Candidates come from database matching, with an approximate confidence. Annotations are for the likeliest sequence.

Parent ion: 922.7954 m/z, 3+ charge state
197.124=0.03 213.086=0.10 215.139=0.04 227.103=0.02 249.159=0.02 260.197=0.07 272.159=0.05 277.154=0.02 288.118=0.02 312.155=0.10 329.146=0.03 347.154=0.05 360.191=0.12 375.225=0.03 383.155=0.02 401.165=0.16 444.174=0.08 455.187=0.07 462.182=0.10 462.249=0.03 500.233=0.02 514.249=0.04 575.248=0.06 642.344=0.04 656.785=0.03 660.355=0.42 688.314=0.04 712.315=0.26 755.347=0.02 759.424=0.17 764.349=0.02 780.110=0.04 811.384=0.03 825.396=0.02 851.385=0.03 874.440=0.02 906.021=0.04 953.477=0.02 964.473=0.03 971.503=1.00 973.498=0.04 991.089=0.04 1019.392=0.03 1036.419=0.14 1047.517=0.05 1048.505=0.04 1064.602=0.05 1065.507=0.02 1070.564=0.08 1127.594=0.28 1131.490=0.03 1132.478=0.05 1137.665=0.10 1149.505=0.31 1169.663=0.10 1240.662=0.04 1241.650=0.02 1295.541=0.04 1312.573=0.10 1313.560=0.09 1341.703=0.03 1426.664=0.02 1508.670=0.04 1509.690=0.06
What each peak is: 260.197 -> y2 +LK, 375.225 -> y3 +N(deam), 462.249 -> y4 +S, 660.355 -> y6 +PT, 759.424 -> y7 +V, 874.440 -> y8 +D, 971.503 -> y9 +P, 1070.564 -> y10 +V, 1127.594 -> y11 +G, 1240.662 -> y12 +I, 1341.703 -> y13 +T, 347.154 -> b4, 462.182 -> b5 +D, 1036.419 -> b10, 1149.505 -> b11 +I, 1312.573 -> b12 +Y, 642.344 -> y6-H2O, 953.477 -> y9-H2O, 329.146 -> b4-H2O, 444.174 -> b5-H2O, 1019.392 -> b10-NH3, 1131.490 -> b11-H2O, 1132.478 -> b11-NH3, 1295.541 -> b12-NH3, 1508.670 -> b14-H2O, 1509.690 -> b14-NH3, 213.086 -> internal DP, 215.139 -> internal LT, 227.103 -> internal PE, 249.159 -> internal IY-CO, 272.159 -> internal TIG, 277.154 -> internal IY, 288.118 -> internal ATD, 312.155 -> internal VPD, 401.165 -> internal PTSN(deam), 514.249 -> internal PTSN(deam)L, 575.248 -> internal PESNF
Best hit: SSATDPESNFIYLTIGVPDVPTSN(deam)LK
P(correct): 0.99
Modified residues: deamidation on N24
Theoretical neutral mass: 2765.3647 Da
Matched intensity: 74%
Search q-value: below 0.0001
Protein: CS domain-containing protein (SMACR_02474, A0A8S8ZKS4)
Protein positions: 15-40
Observed mass: 2765.364 Da

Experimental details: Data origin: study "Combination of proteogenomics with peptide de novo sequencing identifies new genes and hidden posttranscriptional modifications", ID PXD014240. Species of origin: Sordaria macrospora. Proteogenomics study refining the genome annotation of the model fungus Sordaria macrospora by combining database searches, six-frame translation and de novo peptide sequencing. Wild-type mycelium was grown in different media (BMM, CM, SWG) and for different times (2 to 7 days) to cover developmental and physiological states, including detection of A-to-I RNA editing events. Conditions of this sample: strain: R19027 (wild type); genotype: wild type; genome: PRJNA391581; material: mycelium; time: 7 days; medium: BMM liquid medium; method: trypsin digestion, pH 8. Proteins were digested with trypsin.